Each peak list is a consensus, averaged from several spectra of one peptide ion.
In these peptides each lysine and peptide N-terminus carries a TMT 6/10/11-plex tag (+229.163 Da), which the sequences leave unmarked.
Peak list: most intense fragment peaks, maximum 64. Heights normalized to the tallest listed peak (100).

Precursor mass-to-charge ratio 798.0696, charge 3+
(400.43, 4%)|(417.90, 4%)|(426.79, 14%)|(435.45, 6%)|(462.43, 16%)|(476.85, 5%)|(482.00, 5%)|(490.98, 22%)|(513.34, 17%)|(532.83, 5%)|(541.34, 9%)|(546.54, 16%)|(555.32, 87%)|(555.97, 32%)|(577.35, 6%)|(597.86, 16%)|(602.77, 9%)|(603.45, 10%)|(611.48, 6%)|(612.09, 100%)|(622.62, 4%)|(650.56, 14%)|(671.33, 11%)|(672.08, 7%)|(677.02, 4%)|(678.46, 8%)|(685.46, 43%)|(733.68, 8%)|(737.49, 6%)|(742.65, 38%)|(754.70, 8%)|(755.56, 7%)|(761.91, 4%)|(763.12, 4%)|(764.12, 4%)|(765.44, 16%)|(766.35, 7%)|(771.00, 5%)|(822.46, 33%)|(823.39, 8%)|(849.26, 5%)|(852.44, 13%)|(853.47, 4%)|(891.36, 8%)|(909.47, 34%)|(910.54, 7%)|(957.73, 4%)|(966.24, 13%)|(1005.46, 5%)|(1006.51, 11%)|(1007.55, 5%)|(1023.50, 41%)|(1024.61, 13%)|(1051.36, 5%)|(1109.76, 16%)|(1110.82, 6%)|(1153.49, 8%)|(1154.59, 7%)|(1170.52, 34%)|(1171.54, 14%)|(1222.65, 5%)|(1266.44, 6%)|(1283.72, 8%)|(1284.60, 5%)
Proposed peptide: GLLHSDQELFNSGSTDSTVR
Probability correct: 0.99
Modifications: only the fixed ones | Bond coverage: 15 of 19 | Protein: Peroxidase 66 (PER66, A5H454) | Location: 259-278 | Order not shown by the fragments: G1-L2, S17-R20
Ions assigned: {"b9++": 612.09, "b8++": 555.32, "b10++": 685.46, "y10": 1023.50, "b11++": 742.65, "y11": 1170.52, "y9": 909.47, "y8": 822.46, "b7++": 490.98, "b3": 513.34, "b19++ or b8": 1109.76, "y7": 765.44, "y4": 462.43, "b6++": 426.79, "y11 M+1": 1171.54, "b4": 650.56, "y10 M+1": 1024.61, "b16++": 966.24, "b6": 852.44, "y10-NH3": 1006.51, "b11-H2O++": 733.68, "y8 M+1": 823.39, "y6": 678.46, "y9-H2O": 891.36, "y12": 1283.72, "y9 M+1": 910.54, "y7 M+1": 766.35, "y5": 577.35, "b5": 737.49, "y12 M+1": 1284.60, "b9": 1222.65, "y10-NH3 M+1": 1007.55, "y10-H2O": 1005.46, "y14++": 771.00, "b6 M+1": 853.47, "b2": 400.43}

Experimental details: The biological source of the sample is Zea mays. Frag. method: CID. MS2 resolution: low (0.5 m/z tolerance).